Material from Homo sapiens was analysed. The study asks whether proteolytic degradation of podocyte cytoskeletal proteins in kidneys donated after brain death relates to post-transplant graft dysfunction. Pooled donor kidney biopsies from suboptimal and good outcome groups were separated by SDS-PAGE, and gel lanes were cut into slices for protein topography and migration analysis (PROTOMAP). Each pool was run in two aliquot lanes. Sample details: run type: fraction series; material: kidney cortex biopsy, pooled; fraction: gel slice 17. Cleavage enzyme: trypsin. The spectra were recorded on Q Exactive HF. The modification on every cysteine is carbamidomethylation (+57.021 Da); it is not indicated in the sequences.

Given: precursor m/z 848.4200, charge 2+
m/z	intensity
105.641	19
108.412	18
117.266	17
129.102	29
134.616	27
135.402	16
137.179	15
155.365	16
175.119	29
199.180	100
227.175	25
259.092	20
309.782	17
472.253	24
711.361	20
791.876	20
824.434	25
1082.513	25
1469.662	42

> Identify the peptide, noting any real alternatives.
IIEEEEEINYMKR
Confidence in the match: 0.99

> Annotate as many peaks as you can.
175.119 -> y1; 199.180 -> a2; 227.175 -> b2; 259.092 -> internal EE; 711.361 -> y5; 791.876 -> y12++; 1469.662 -> y11

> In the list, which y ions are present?
y1, y5, y11 and y12.